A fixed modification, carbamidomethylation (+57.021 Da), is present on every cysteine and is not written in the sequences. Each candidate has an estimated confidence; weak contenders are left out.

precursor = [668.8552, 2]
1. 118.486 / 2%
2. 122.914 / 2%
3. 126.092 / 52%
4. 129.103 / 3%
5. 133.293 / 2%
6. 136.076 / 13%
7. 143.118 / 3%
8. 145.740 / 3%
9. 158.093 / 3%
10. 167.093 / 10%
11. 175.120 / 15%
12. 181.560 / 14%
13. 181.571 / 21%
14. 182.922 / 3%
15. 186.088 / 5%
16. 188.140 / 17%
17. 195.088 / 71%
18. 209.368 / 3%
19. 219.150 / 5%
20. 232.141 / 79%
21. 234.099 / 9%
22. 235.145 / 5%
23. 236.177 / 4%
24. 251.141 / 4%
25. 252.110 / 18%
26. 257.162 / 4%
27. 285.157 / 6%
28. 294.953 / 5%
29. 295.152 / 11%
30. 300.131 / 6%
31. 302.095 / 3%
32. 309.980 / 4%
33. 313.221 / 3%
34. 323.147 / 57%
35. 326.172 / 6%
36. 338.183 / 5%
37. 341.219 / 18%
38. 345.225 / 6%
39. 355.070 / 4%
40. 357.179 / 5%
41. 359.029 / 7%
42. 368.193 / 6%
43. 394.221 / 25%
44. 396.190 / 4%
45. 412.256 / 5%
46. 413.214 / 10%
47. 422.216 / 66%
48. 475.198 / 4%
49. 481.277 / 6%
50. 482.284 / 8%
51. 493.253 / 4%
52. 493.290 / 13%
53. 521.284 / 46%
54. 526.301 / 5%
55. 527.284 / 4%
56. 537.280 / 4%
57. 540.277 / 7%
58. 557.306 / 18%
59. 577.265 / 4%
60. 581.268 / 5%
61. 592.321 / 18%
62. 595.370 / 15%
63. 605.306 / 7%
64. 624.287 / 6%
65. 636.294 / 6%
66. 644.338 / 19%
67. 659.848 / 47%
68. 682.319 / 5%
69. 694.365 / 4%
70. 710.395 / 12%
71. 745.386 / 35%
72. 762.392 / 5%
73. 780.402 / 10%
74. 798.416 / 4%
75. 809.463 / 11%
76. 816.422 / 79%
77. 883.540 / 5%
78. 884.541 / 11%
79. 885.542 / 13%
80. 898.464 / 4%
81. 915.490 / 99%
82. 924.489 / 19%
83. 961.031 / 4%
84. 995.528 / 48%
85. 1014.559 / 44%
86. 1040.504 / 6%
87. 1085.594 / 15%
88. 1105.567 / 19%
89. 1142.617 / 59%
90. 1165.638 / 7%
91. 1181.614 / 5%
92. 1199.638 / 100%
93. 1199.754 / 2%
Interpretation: HGGAVVATSPLDGR - almost certain, 99%
Mods: none; Chemical formula: C56H93N19O19; Monoisotopic mass: 1335.6895 Da; Intensity explained: 70%; Cleavages seen: 11 of 13; Protein's organism: Saccharomyces cerevisiae
Annotated peaks:
1199.638  y13
915.490  y9
816.422  y8
232.141  y2
195.088  b2
422.216  b5
1142.617  y12
323.147  b4
659.848  prec-18^2+
521.284  b6
1014.559  y10
745.386  y7
394.221  a5
1105.567  b12
644.338  y6
557.306  y5
592.321  b7
341.219  int AVVA
252.110  b3
1085.594  y11
175.120  y1
493.290  a6
295.152  a4
780.402  b9
167.093  a2
234.099  b3-18
540.277  y5-17
326.172  int PLD
285.157  int GGAV
338.183  b8-18^2+
762.392  b9-18
357.179  int ATSP
186.088  int GGA
898.464  y9-17
798.416  y8-18
158.093  y1-17

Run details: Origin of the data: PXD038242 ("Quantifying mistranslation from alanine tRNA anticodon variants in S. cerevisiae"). The sample was prepared from Saccharomyces cerevisiae. Experimental condition: material: cells; medium: medium lacking leucine and uracil. Digestion was done with trypsin. Spectra were acquired by HCD fragmentation; the instrument was Orbitrap Eclipse.